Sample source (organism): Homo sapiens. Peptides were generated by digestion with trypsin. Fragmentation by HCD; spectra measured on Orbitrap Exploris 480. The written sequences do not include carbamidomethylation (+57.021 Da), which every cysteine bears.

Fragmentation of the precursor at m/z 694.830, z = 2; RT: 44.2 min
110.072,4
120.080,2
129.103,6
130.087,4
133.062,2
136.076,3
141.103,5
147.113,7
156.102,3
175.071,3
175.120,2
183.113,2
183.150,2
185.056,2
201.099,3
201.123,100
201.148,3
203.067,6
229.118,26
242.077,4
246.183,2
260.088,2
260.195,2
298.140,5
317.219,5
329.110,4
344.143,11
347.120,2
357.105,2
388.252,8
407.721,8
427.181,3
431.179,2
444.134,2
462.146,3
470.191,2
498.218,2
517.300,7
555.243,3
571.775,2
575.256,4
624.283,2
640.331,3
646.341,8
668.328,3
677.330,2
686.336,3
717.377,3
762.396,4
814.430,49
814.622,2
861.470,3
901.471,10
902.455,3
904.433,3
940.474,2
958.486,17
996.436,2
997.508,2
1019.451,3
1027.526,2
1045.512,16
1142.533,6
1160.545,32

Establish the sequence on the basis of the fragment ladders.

Converting the precursor at m/z 694.830 (2+) to neutral mass gives 1387.645 Da.

y series, read from the C-terminus, beginning at water plus a proton (19.018):
y1 147.113: +128.095 = K
y2 260.195: +113.082 = L/I
y3 317.219: +57.024 = G
y4 388.252: +71.033 = A
y5 517.300: +129.048 = E
y6 646.341: +129.041 = E
y7 717.377: +71.036 = A
y8 814.430: +97.053 = P
y9 901.471: +87.041 = S
y10 958.486: +57.015 = G
y11 1045.512: +87.026 = S
y12 1160.545: +115.033 = D
What is left from the last y ion to MH+: 228.11 = possibly D + L/I, or E + V, or M + P (order not shown)

b ions: N-terminus first, starting mass one proton (1.007):
b2 229.118: +228.111 = possibly D + L/I, or E + V, or M + P (order not shown)
b3 344.143: +115.025 = D
b4 431.179: +87.036 = S

These steps get as far as (228.111 Da)DSGSPAEEAGLK, leaving the gaps open. L = Leu or Ile.

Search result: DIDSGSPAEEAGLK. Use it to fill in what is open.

228.111 Da is DI, whose residues add up to 228.111.
Peptide mass: 1387.647 Da (calculated).

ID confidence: 0.99
Explained peaks: a_2 = 201.123, y_8 = 814.430, y_12 = 1160.545, b_2 = 229.118, y_10 = 958.486, y_11 = 1045.512, b_3 = 344.143, y_9 = 901.471, y_8^2+ = 407.721, y_6 = 646.341, y_4 = 388.252, y_5 = 517.300, y_1 = 147.113, y_12-18 = 1142.533, internal DS = 203.067, y_1-18 = 129.103, y_3 = 317.219, internal PAE = 298.140, internal DSG-18 = 242.077, y_1-17 = 130.087, y_7 = 717.377, internal PAEEAG = 555.243, internal DS-28 = 175.071, internal PAEE = 427.181, b_4 = 431.179, internal PAEEA = 498.218, y_10-18 = 940.474, internal DS-18 = 185.056, internal DSG = 260.088, y_2 = 260.195, internal DSGS = 347.120, b_5-18 = 470.191, y_12-18^2+ = 571.775